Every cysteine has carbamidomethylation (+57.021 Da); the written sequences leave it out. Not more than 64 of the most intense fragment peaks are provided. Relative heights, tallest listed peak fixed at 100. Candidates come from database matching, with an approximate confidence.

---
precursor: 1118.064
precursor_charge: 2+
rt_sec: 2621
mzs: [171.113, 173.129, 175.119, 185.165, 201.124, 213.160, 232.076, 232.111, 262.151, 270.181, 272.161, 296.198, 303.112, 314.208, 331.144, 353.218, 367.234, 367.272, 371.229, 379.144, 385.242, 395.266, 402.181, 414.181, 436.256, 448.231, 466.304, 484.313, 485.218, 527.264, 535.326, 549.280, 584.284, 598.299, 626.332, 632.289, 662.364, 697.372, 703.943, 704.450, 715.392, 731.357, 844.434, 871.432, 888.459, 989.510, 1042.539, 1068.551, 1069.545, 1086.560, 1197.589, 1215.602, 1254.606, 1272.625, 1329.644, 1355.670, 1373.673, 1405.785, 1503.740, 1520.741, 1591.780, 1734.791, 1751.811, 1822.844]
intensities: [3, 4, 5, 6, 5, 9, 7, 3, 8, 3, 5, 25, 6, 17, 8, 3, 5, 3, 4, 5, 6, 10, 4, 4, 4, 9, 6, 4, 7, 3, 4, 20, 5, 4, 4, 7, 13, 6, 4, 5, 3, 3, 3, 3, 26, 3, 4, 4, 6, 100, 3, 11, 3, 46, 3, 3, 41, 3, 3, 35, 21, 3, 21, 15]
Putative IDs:
1) VLTVACAFTGEPTPEITWSR [almost certain]
PTMs: only the fixed ones | Calculated monoisotopic mass: 2234.1042 Da | Explained intensity: 85% | Bond coverage: 17 of 19
Interpreted peaks: 171.11 internal VA | 173.13 internal TV-CO | 175.12 y1 | 185.17 a2 | 201.12 internal TV | 213.16 b2 | 232.08 internal AC | 262.15 y2 | 272.16 internal TVA | 296.20 b3-H2O | 303.11 internal ACA | 314.21 b3 | 331.14 internal VAC | 379.14 internal CAF | 395.27 b4-H2O | 402.18 internal VACA | 448.23 y3 | 466.30 b5-H2O | 484.31 b5 | 549.28 y4 | 626.33 b6-H2O | 662.36 y5 | 697.37 b7-H2O | 844.43 b8-H2O | 871.43 y7-NH3 | 888.46 y7 | 989.51 y8 | 1068.55 y9-H2O | 1086.56 y9 | 1197.59 y10-H2O | 1215.60 y10 | 1254.61 y11-H2O | 1272.63 y11 | 1329.64 b13-H2O | 1355.67 y12-H2O | 1373.67 y12 | 1520.74 y13 | 1591.78 y14 | 1734.79 y15-NH3 | 1751.81 y15 | 1822.84 y16

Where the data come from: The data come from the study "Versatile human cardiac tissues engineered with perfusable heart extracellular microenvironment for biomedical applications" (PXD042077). Source species: Sus scrofa domesticus. Sample details: material: decellularized heart extracellular matrix hydrogel. Proteolysis: trypsin. Setup: Q Exactive HF, HCD.